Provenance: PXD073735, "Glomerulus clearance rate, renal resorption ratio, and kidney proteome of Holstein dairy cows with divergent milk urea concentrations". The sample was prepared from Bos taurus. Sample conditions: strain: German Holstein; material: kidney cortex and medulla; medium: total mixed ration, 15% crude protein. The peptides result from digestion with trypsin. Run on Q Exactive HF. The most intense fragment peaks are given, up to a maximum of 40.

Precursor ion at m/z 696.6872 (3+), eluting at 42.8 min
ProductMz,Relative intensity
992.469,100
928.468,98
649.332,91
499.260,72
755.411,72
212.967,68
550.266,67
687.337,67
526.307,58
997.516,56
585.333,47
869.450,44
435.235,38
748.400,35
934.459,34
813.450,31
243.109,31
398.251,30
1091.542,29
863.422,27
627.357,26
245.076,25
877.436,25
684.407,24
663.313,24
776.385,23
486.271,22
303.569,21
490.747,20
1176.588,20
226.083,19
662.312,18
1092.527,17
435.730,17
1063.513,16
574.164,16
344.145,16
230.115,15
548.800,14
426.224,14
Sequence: RLQQTQNQVDEVVDIM[Oxidation]R
Confidence: 99%
PTMs: oxidation on M16; Formula: C85H146N28O31S; Monoisotopic mass: 2087.0430 Da; Matched intensity: 70%; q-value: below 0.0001; Source protein: Vesicle-associated membrane protein 3 (VAMP3, Q2KJD2); Position in protein: 18-34; Precursor neutral mass: 2087.040 Da; Order taken from the database: R1-Q3, I15-R17
What each peak is: y8 992.469, y8-CH4SO 928.468, y5 649.332, b8++ 499.260, b6 755.411, y4 550.266, b4 526.307, b8 997.516, y5-CH4SO 585.333, b7 869.450, y3 435.235, y6 748.400, internal QN 243.109, b3 398.251, y9 1091.542, b5 627.357, internal DE 245.076, y7 877.436, b8-NH3++ 490.747, b11-NH3++ 662.312, internal VDE 344.145, internal QT 230.115, b9++ 548.800, b7-H2O++ 426.224